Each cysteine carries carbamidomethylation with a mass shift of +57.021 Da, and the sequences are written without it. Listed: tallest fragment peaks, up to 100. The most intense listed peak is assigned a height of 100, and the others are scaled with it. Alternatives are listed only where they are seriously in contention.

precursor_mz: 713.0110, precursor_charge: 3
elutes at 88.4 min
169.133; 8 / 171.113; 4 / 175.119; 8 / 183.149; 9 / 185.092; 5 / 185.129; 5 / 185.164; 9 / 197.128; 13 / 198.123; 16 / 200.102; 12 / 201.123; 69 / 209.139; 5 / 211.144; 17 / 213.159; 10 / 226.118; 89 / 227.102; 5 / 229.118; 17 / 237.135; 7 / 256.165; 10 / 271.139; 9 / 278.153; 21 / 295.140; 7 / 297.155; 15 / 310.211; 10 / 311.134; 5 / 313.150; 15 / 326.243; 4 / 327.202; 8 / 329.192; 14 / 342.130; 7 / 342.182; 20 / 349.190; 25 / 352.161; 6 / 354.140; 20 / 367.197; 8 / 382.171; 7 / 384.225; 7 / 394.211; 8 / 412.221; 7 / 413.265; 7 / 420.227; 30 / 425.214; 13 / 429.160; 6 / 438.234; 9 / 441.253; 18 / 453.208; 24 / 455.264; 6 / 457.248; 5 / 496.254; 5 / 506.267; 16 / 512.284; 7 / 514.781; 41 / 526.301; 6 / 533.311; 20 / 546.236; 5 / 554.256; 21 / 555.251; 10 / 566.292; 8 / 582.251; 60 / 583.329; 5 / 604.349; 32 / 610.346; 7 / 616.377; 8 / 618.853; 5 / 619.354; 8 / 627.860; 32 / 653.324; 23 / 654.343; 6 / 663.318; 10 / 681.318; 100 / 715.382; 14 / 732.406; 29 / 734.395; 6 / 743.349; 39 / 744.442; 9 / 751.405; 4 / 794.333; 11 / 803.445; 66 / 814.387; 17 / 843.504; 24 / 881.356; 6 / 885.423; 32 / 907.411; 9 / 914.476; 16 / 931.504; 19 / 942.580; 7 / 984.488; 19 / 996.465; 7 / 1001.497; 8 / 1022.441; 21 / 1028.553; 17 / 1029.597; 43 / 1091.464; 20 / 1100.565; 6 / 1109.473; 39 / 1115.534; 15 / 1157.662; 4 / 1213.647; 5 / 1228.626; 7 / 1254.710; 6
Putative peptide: DITDHVPEDSPQAQALAAMK
How sure: 0.99
Mods: none
Chemical formula: C90H145N25O33S
Calculated monoisotopic mass: 2136.0157 Da
Matched intensity: 65%
Bond coverage: 14 of 19
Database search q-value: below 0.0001
Protein match: Transporter, Tim44 family (SPO3886, Q5LLN6)
Protein positions: 59-78
Observed mass: 2136.011 Da
Order not fixed by the main ion series: D1-I2, T3-H5, P7-E8, M19-K20
Peak identities: internal VP-CO = 169.133 | internal SP = 185.092 | internal AL = 185.129 | internal VP = 197.128 | internal PQ-CO = 198.123 | internal QA = 200.102 | a2 = 201.123 | internal HV-CO = 209.139 | internal PQ = 226.118 | internal PE = 227.102 | b2 = 229.118 | internal HV = 237.135 | internal ALA = 256.165 | internal AQA = 271.139 | y2 = 278.153 | internal SPQ-H2O = 295.140 | internal PQA = 297.155 | internal SPQ = 313.150 | internal ALAA = 327.202 | internal PED = 342.130 | y3 = 349.190 | internal DHV = 352.161 | internal TDH = 354.140 | internal AQAL = 384.225 | y4 = 420.227 | internal PQAQ = 425.214 | internal PEDS = 429.160 | internal TDHV = 453.208 | internal PQAQA = 496.254 | y10-NH3^2 = 506.267 | y10^2 = 514.781 | y5 = 533.311 | b10-H2O^2 = 546.236 | a5 = 554.256 | b5 = 582.251 | y6 = 604.349 | a6 = 653.324 | b6 = 681.318 | y7-NH3 = 715.382 | y7 = 732.406 | y8 = 803.445 | b8 = 907.411 | y9-NH3 = 914.476 | y9 = 931.504 | b9 = 1022.441 | y10 = 1028.553 | b10-H2O = 1091.464 | b10 = 1109.473
Likely interfering peptide: AVPQSVVQTINIR [z=2] - b2 = 171.113 | y1 = 175.119 | y5 = 616.377 | y7 = 843.504 | y9 = 1029.597 | y10 = 1157.662 | y11 = 1254.710

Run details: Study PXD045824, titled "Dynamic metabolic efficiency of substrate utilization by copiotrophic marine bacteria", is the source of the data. Species listed for the study: Alteromonas macleodii and Ruegeria pomeroyi DSS-3. Conditions of this sample: strain: DSS-3; material: cells; medium: acetate. Digestion: trypsin. The instrument was Orbitrap Fusion.